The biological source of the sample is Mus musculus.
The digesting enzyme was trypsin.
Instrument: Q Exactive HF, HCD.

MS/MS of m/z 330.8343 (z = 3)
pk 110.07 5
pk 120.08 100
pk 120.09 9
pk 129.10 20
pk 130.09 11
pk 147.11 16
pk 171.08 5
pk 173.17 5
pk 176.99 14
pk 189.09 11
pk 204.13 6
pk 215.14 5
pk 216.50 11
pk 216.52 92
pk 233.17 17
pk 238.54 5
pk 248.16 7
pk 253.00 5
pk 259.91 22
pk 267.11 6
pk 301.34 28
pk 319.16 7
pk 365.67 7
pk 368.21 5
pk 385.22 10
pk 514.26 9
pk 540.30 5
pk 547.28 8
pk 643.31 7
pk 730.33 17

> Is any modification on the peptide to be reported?
No modification to report.

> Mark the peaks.
120.08 F immonium
129.10 y1-H2O
730.33 y6
233.17 a2
147.11 y1
130.09 y1-NH3
385.22 y3
514.26 y4
365.67 y6++
248.16 y2
643.31 y5
267.11 internal EH
110.07 H immonium

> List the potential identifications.
FLSEEHTK (0.99)

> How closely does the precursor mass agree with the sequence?
The mass error is -0.7 ppm, as the calculated m/z is 330.8345.

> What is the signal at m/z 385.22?
m/z 385.22 is assigned as y3, that is, the last 3 residues (HTK), charge 1+.

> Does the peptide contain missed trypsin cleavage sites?
Missed cleavages: none.